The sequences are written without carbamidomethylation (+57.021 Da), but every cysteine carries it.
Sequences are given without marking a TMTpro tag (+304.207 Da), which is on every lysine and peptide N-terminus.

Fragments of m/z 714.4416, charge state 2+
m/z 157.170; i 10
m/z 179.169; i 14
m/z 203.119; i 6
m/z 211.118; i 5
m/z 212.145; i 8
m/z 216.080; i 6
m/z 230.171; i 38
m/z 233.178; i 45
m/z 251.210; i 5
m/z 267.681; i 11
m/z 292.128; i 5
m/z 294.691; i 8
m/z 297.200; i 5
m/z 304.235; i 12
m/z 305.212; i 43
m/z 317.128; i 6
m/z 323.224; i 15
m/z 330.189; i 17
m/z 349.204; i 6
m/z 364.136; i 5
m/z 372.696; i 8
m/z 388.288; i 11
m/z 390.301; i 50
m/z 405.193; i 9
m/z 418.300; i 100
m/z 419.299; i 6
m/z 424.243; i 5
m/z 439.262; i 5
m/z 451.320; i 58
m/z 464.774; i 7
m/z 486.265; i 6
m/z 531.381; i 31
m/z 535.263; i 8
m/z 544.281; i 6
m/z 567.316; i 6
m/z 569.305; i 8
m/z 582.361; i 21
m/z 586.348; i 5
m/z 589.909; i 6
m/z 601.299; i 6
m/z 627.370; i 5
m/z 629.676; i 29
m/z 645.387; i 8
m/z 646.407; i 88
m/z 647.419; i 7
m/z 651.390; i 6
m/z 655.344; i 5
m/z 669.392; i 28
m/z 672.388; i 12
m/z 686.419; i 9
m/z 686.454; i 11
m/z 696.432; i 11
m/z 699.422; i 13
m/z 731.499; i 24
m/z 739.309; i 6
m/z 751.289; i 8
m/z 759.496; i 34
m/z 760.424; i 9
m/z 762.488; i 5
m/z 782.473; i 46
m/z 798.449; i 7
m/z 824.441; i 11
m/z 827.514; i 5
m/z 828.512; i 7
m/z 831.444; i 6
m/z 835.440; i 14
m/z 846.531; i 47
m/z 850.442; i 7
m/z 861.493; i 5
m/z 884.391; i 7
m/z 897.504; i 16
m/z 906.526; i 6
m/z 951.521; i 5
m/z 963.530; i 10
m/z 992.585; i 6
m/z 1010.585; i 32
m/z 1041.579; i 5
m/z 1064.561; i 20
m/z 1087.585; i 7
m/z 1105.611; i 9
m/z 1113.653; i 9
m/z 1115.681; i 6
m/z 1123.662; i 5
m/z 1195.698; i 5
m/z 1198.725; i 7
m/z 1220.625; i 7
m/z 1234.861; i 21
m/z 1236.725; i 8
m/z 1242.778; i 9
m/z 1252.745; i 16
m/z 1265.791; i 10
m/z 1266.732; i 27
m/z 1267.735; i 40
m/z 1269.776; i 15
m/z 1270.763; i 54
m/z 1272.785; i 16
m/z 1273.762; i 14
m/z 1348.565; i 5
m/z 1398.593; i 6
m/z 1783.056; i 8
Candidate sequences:
- ILDLSMK: 0.99
PTMs: only the fixed ones | Chemical formula: C52[13C]14H116N10[15N]4O17S | Bond coverage: 6 of 6 | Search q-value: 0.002 | Protein match: Spermine synthase (SMS, P52788) | Position in protein: 298-304 | Taxon: Homo sapiens | Observed mass: 1426.869 Da | Residues whose order the peaks leave open: none
Peak annotations:
cleaved tag	305.212
a1	390.301
b1	418.300
y1	451.320
b2	531.381
y2	582.361
b3	646.407
y3-H2O	651.390
y3	669.392
a4	731.499
b4	759.496
y4	782.473
b5-H2O	828.512
b5	846.531
y5	897.504
y6-H2O	992.585
y6	1010.585

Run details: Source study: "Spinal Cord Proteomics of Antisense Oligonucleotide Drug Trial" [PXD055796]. Source organism: Homo sapiens. Experimental condition: run type: fraction series; material: spinal cord tissue; extract: high-pH reversed-phase peptide fraction; fraction: 25. Cleaved with trypsin. Instrument and fragmentation method: Orbitrap Astral, HCD.